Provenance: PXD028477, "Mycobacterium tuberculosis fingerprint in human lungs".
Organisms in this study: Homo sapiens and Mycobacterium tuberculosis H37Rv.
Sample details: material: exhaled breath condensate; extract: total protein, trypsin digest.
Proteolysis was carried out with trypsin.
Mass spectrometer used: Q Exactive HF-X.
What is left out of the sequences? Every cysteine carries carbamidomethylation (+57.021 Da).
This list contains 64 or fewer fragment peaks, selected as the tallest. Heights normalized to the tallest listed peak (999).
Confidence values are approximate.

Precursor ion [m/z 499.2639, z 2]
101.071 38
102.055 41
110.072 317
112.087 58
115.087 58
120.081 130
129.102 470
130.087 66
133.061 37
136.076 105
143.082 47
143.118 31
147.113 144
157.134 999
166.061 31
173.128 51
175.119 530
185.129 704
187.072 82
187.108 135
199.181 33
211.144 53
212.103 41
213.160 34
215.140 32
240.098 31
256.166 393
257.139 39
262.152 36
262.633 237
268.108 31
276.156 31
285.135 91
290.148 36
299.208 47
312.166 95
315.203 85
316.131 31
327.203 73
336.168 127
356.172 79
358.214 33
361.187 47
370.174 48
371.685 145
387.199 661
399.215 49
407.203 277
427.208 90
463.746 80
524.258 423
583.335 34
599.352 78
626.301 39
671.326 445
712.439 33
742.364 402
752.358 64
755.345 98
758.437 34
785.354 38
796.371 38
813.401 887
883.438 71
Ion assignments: 175.119 y1; 290.148 y2; 387.199 y3; 524.258 y4; 262.633 y4 2+; 671.326 y5; 336.168 y5 2+; 742.364 y6; 371.685 y6 2+; 813.401 y7; 407.203 y7 2+; 463.746 y8 2+; 185.129 b2; 256.166 b3; 327.203 b4; 370.174 y3-NH3; 796.371 y7-NH3; 157.134 a2; 299.208 a4; 115.087 int. AA-CO; 143.082 int. AA; 257.139 int. FH-CO; 285.135 int. FH; 356.172 int. AFH; 427.208 int. AAFH; 110.072 imm. H; 112.087 imm. R-NH3; 120.081 imm. F
Peptide: ALAAFHPDR
Conf.: 0.99
PTMs: none
Error: -0.9 ppm
Intensity explained: 76%
Bonds covered: 8 of 8
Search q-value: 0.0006
Taxon: Mycobacterium tuberculosis
Measured neutral mass: 996.513 Da